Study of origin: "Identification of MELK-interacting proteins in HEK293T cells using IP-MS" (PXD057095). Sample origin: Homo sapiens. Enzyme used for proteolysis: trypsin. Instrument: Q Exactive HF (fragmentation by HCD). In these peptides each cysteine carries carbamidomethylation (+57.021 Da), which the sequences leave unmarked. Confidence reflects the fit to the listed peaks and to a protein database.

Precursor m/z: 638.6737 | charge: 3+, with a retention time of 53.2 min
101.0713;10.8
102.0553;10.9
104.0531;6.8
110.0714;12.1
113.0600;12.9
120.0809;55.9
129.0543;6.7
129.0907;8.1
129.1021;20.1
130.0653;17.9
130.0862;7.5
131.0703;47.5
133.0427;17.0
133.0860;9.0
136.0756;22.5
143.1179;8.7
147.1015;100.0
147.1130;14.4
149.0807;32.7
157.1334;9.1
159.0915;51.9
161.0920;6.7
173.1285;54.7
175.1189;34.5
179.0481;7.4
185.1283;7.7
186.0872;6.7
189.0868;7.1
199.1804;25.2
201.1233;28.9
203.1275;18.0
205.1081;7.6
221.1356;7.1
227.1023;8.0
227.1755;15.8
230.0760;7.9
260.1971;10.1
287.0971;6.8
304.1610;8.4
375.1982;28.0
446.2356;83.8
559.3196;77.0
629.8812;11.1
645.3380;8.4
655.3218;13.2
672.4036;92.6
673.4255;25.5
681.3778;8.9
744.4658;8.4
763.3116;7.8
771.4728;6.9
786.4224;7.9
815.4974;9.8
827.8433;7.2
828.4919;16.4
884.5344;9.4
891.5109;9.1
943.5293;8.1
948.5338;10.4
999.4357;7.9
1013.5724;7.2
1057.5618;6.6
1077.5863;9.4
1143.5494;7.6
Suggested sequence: AGTCLGILANDGVLLAAER
Estimated confidence: 99%
PTMs: only the fixed ones | Calculated monoisotopic mass: 1913.0040 Da | Precursor error: -2.5 ppm | Matched intensity: 35% | Bonds covered: 11 of 18 | Organism: Homo sapiens | Termini: one end was not made by the enzyme
Interpreted peaks: 175.1189 [y1], 304.1610 [y2], 375.1982 [y3], 446.2356 [y4], 559.3196 [y5], 672.4036 [y6], 771.4728 [y7], 828.4919 [y8], 943.5293 [y9], 1057.5618 [y10], 786.4224 [b8], 1143.5494 [b12], 655.3218 [b7-18], 101.0713 [a2], 287.0971 [NDG internal], 102.0553 [imm. E], 133.0427 [imm. C(cam)]